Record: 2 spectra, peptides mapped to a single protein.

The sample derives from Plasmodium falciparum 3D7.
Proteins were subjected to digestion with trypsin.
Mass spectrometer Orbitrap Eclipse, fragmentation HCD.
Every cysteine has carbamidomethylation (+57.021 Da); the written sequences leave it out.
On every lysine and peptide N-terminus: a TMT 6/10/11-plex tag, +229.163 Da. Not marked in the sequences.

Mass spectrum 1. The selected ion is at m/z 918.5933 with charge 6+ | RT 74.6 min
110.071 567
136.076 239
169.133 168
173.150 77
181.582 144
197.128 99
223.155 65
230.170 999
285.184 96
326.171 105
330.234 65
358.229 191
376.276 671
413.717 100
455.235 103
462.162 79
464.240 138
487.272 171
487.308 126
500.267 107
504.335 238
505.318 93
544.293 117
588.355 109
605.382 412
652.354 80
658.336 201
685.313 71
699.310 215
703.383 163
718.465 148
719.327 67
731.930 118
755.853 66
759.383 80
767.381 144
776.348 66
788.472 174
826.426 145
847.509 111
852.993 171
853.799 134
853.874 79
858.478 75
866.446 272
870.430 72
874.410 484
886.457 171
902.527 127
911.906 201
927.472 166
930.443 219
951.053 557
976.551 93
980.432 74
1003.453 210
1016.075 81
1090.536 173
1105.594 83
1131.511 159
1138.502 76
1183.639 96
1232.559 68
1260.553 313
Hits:
1. QEGNTDEQEHIQS[Phospho]DHHDDKS[Phospho]NGNNEEPVELKEEEITQK: firm
Labelled peaks: [(230.170, "cleaved tag"), (376.276, "y1+"), (110.071, "immonium H"), (951.053, "y12++"), (874.410, "b6+"), (605.382, "y3+"), (1260.553, "b9+"), (504.335, "y2+"), (699.310, "b10++"), (1003.453, "b7+"), (658.336, "b4+"), (911.906, "b14-H3PO4++"), (358.229, "b1+"), (788.472, "y9++"), (852.993, "y10++"), (487.272, "b2+"), (169.133, "internal PV-CO"), (1131.511, "b8+"), (718.465, "y4+"), (902.527, "y11++"), (487.308, "y2-NH3+"), (731.930, "y8++"), (544.293, "b3+"), (847.509, "y5+"), (588.355, "y3-NH3+"), (326.171, "internal EPV"), (197.128, "internal PV"), (976.551, "y6+"), (1105.594, "y7+"), (759.383, "b5+"), (980.432, "b15-H3PO4++"), (1232.559, "a9+"), (755.853, "b11++"), (330.234, "a1+")]

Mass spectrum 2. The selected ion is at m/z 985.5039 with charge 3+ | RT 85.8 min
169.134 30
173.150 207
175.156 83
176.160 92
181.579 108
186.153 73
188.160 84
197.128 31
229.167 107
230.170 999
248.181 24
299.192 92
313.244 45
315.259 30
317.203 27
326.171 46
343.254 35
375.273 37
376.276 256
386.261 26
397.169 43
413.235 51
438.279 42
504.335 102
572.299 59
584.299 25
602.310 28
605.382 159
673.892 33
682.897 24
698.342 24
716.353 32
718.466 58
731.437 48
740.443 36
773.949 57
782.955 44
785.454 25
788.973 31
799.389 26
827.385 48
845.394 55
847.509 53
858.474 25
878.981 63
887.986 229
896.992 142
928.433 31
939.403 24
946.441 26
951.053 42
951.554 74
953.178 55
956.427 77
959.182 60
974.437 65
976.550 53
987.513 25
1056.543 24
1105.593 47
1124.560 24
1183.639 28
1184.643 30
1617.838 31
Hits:
1. S[Phospho]NGNNEEPVELKEEEITQK: firm
Labelled peaks: [(230.170, "cleaved tag"), (376.276, "y1+"), (605.382, "y3+"), (504.335, "y2+"), (956.427, "b7-H3PO4+"), (951.554, "y12++ 13C"), (718.466, "y4+"), (976.550, "y6+"), (847.509, "y5+"), (413.235, "b2-H3PO4+"), (827.385, "b6-H3PO4+"), (1105.593, "y7+"), (326.171, "internal EPV"), (397.169, "b1+"), (951.053, "y12++"), (584.299, "b4-H3PO4+"), (698.342, "b5-H3PO4+")]

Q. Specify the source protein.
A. RNA-binding protein, putative (PF3D7_0723900, Q8IBL4).

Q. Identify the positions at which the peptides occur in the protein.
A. QEGNTDEQEHIQSDHHDDKSNGNNEEPVELKEEEITQK (703-740), SNGNNEEPVELKEEEITQK (722-740).

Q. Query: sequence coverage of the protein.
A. 38 of 1222 residues (3%).